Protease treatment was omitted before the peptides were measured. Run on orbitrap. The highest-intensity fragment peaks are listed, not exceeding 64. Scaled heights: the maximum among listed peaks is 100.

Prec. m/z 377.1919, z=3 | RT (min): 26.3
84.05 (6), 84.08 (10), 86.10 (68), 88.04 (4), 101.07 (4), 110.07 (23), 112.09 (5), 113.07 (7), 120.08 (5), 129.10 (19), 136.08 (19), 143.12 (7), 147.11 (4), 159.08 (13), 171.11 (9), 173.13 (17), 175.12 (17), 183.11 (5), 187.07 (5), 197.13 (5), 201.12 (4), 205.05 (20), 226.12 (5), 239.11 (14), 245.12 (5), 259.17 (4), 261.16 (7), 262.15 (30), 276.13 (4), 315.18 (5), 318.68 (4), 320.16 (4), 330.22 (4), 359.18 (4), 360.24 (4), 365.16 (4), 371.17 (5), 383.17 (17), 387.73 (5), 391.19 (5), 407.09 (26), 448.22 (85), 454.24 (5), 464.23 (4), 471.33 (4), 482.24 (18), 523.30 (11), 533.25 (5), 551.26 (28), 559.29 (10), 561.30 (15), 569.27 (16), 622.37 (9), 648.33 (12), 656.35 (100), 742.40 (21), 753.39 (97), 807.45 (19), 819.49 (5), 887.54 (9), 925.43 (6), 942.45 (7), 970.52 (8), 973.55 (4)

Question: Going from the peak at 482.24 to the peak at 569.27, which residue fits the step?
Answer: The observed gap, 87.03, agrees with the residue mass of serine (S), 87.03.

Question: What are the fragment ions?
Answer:
| m/z | ion |
|---|---|
| 175.12 | y1 +R |
| 262.15 | y2 +S |
| 391.19 | y3 +E |
| 448.22 | y4 +G |
| 561.30 | y5 +L |
| 648.33 | y6 +S |
| 239.11 | b2 +HT |
| 383.17 | b4 +SG |
| 482.24 | b5 +V |
| 569.27 | b6 +S |
| 245.12 | y2-NH3 |
| 365.16 | b4-H2O |
| 464.23 | b5-H2O |
| 551.26 | b6-H2O |
| 276.13 | b6-H2O^2+ |
| 454.24 | a5 |
| 84.05 | immonium E-H2O |
| 86.10 | immonium L/I |
| 110.07 | immonium H |
| 112.09 | immonium R-NH3 |

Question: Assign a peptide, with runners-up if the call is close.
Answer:
1. HTSGVSLGESR (confidence 99%)